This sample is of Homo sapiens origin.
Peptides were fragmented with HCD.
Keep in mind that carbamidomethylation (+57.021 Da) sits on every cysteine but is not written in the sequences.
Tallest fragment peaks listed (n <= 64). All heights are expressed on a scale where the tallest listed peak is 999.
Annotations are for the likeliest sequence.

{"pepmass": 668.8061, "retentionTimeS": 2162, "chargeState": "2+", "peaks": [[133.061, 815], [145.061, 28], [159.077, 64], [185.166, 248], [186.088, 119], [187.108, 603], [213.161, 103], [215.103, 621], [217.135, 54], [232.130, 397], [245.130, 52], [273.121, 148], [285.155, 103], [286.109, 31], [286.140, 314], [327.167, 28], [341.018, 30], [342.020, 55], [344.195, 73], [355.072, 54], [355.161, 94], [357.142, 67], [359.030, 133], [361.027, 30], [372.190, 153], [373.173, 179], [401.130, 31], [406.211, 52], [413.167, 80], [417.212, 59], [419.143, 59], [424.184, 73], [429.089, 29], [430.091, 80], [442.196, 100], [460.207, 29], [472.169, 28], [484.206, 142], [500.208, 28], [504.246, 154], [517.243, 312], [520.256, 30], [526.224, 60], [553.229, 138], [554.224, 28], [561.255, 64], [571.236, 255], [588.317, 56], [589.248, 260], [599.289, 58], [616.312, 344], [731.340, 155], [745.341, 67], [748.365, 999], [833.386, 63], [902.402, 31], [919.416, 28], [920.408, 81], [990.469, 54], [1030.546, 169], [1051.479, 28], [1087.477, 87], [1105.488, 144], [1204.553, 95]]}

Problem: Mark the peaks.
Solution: y1 at 133.061, y2 at 232.130, y4 at 417.212, y5 at 504.246, y7 at 748.365, y10 at 1051.479, b2 at 215.103, b3 at 286.140, b4 at 373.173, b5 at 460.207, b6 at 589.248, b9 at 920.408, b11 at 1105.488, b12 at 1204.553, y7-NH3 at 731.340, b4-H2O at 355.161, b5-H2O at 442.196, b6-H2O at 571.236, b9-H2O at 902.402, b11-H2O at 1087.477, a2 at 187.108, a6 at 561.255, internal-SG at 145.061, internal-AS at 159.077, internal-GQ at 186.088, internal-PF-CO at 217.135, internal-PF at 245.130, internal-SGQ at 273.121, internal-GQV at 285.155, internal-SGQV at 372.190, internal-PFSGQ at 517.243, internal-PFSGQV at 616.312

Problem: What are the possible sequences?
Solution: DVASSEPFSGQVN (prob. 99%)

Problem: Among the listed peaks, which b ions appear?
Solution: b2, b3, b4, b5, b6, b9, b11 and b12.

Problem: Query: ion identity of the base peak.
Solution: For m/z 748.365, the assignment is y7: the last 7 residues (PFSGQVN), charge 1+.